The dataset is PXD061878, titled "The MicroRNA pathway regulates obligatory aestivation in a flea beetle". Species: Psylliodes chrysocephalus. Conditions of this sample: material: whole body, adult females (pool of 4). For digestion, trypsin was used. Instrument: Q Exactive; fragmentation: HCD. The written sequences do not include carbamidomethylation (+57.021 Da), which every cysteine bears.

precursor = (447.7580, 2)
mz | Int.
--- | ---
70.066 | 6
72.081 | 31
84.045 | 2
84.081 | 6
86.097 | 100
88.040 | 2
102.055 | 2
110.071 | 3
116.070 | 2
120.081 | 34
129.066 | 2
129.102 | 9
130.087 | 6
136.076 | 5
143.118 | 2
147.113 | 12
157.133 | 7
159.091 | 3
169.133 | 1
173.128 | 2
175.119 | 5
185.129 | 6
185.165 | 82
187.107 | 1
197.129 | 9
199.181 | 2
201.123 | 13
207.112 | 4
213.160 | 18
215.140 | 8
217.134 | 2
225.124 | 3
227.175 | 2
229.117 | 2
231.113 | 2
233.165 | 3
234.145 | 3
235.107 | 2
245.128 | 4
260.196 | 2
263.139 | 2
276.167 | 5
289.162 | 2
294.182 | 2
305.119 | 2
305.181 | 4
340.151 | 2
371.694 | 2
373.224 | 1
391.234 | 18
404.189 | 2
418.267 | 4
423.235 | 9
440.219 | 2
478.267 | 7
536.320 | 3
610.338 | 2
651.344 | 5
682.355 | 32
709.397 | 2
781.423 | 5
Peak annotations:
imm(P) 70.066
imm(V) 72.081
imm(K-NH3) 84.081
imm(L/I) 86.097
imm(F) 120.081
y1-H2O 129.102
y1-NH3 130.087
y1 147.113
a2 185.165
int. FS-CO 207.112
b2 213.160
int. PF-CO 217.134
int. FS 235.107
int. PF 245.128
y2 294.182
y3-H2O 373.224
y3 391.234
y4 478.267
y6 682.355
y7 781.423
Leading candidate: LVGFSPFK [99%]
Formula: C45H67N9O10; Monoisotopic mass: 893.5011 Da; Matched intensity: 73%; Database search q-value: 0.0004; Taxon: Psylliodes chrysocephalus; Measured neutral mass: 893.501 Da; Residues whose order the peaks leave open: G3-F4